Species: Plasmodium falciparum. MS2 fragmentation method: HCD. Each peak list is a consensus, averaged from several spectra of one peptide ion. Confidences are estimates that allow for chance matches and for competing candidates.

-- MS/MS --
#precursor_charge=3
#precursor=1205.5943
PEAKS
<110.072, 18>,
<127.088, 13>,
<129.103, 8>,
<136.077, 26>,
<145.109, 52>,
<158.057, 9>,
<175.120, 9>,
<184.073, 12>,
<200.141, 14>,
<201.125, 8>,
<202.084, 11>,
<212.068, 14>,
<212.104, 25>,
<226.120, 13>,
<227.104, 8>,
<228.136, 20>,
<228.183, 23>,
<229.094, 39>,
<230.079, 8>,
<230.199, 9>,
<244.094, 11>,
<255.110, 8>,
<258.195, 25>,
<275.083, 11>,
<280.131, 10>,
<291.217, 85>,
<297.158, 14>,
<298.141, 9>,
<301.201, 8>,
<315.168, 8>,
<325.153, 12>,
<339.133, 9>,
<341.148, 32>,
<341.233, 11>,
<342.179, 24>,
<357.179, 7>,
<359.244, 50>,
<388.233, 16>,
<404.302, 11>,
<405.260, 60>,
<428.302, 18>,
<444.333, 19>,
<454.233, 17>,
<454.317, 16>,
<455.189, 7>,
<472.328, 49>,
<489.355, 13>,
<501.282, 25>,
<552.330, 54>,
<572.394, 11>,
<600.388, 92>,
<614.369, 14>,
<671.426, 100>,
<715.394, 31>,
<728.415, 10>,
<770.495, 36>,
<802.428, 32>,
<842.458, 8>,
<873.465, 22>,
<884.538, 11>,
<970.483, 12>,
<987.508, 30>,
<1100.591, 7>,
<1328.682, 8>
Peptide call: [+144.1021]-ITIQAVNC[+57.0215]NNNNMNNINSINNINASYFNK[+144.1021], 99%
PTMs: an iTRAQ 4-plex tag on the N-terminus, carbamidomethylation on C8 and an iTRAQ 4-plex tag on K29
Elemental formula: C146[13C]6H244N46[15N]2O50S2
Monoisotopic mass: 3613.7609 Da
Explained intensity: 73%
What each peak is:
136.08,imm(Y)
145.11,tag ion
184.07,int. NS-H2O
200.14,int. NI-CO
201.13,int. SI
202.08,int. NS
228.14,int. NI
229.09,int. NN
230.20,a1
258.20,b1
275.08,int. NC[+57.0215]
291.22,y1
297.16,int. INS-H2O
315.17,int. INS
341.23,b2-H2O
342.18,int. NNI
359.24,b2
388.23,y2-NH3
405.26,y2
444.33,a3
454.32,b3-H2O
472.33,b3
552.33,y3
572.39,a4
600.39,b4
671.43,b5
715.39,y4
770.50,b6
802.43,y5
873.47,y6
884.54,b7
970.48,y7-NH3
987.51,y7
1100.59,y8
1328.68,y10